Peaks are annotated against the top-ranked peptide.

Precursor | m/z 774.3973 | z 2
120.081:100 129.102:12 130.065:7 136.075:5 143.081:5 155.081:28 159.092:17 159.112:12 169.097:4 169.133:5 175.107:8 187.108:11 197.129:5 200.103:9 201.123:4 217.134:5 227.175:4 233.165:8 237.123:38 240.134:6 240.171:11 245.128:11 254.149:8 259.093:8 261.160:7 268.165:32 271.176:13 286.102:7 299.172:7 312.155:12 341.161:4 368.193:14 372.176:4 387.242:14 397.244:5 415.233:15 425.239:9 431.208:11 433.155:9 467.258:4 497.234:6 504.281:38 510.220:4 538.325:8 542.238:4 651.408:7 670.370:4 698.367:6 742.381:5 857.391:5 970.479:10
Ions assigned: 120.081 F immonium | 143.081 b2 | 159.092 W immonium | 200.103 b3 | 237.123 y2 | 268.165 PGL internal | 271.176 a4 | 299.172 b4 | 341.161 WPG internal | 368.193 b5-H2O | 415.233 PGLF internal | 431.208 PFW internal | 467.258 b6-H2O | 504.281 y5 | 698.367 PFWPGL internal
What it could be:
1) AAGVSVEPFWPGLFA - 0.70
2) another sequence or form - 0.30

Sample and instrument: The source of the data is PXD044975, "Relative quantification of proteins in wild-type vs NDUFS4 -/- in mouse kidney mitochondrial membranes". The sample analysed here came from Mus musculus. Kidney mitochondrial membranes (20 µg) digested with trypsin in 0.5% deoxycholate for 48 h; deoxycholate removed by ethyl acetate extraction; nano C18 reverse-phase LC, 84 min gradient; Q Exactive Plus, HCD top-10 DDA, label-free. Sample conditions: material: kidney mitochondrial membranes; genotype: Ndufs4 knockout (-/-); health: Leigh syndrome model; time: age 4-5 weeks. The proteins underwent trypsin digestion. The fragments were produced by HCD.